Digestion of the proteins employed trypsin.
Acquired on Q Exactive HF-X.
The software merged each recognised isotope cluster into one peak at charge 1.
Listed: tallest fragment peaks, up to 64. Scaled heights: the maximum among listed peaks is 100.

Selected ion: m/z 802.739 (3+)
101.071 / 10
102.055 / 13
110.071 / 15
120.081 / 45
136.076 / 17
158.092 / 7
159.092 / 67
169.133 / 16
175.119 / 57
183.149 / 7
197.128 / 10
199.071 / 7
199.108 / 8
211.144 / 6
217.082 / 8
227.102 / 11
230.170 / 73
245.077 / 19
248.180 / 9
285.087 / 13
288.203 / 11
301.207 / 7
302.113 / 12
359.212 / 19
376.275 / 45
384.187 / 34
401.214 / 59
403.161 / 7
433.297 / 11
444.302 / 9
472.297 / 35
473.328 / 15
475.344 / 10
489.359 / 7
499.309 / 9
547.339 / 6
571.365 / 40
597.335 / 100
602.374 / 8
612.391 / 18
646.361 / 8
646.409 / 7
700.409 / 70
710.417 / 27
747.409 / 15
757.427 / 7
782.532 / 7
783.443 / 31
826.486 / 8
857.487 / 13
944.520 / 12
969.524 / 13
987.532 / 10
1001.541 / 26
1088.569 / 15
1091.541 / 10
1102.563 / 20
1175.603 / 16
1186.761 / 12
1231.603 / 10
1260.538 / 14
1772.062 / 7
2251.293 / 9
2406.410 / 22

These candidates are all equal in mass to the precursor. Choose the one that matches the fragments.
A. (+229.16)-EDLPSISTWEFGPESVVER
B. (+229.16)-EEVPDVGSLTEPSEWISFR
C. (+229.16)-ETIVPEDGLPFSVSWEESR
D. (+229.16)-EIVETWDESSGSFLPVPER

Chosen: D ((+229.16)-EIVETWDESSGSFLPVPER).

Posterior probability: 99%
Peak identities: 102.055 immonium E, 120.081 immonium F, 158.092 y1-NH3, 159.092 immonium W, 169.133 int. PV-CO, 175.119 y1, 183.149 int. LP-CO, 197.128 int. PV, 199.071 int. ES-H2O, 199.108 int. PE-CO, 211.144 int. LP, 217.082 int. ES, 227.102 int. PE, 230.170 whole tag, 245.077 int. DE, 302.113 int. WD, 359.212 b1, 384.187 y3-NH3, 401.214 y3, 403.161 int. TWD, 444.302 a2, 472.297 b2, 571.365 b3, 597.335 y5, 700.409 b4, 710.417 y6, 783.443 b5-H2O, 857.487 y7, 944.520 y8, 969.524 b6-H2O, 987.532 b6, 1001.541 y9, 1088.569 y10, 1102.563 b7, 1175.603 y11, 1231.603 b8